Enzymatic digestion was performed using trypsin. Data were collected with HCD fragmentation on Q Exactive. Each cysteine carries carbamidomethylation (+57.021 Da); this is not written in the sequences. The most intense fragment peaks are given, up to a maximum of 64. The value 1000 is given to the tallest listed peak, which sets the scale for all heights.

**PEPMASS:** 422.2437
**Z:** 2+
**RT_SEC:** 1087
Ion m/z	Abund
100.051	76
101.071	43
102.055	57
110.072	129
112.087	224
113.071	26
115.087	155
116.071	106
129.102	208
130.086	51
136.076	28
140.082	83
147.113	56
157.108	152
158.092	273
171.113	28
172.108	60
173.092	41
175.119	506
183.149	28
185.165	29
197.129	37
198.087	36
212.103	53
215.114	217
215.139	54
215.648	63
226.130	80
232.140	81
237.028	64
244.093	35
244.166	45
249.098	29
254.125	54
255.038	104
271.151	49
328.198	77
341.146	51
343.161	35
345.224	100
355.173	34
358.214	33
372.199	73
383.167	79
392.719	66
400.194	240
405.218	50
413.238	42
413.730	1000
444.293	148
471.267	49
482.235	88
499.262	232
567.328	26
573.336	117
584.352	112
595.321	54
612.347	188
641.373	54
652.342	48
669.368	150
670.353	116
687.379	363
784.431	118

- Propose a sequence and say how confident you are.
  RNEVLGR (prob. 99%)

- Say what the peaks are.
  m/z 102.055: Imm-E
m/z 112.087: Imm-R-NH3
m/z 157.108: y1-H2O
m/z 158.092: y1-NH3
m/z 171.113: int. LG
m/z 175.119: y1
m/z 215.114: y2-NH3
m/z 232.140: y2
m/z 244.093: int. NE
m/z 254.125: b2-NH3
m/z 271.151: b2
m/z 328.198: y3-NH3
m/z 343.161: int. NEV
m/z 345.224: y3
m/z 372.199: a3
m/z 383.167: b3-NH3
m/z 400.194: b3
m/z 413.238: p-H2O++
m/z 413.730: p-NH3++
m/z 444.293: y4
m/z 471.267: a4
m/z 482.235: b4-NH3
m/z 499.262: b4
m/z 573.336: y5
m/z 584.352: a5
m/z 595.321: b5-NH3
m/z 612.347: b5
m/z 641.373: a6
m/z 652.342: b6-NH3
m/z 669.368: b6
m/z 670.353: y6-NH3
m/z 687.379: y6

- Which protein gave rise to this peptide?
  SH3 domain-containing protein (BOX15_Mlig018154g1, A0A267GU25), residues 22 to 28 (not unique: other genes encoding it, 2).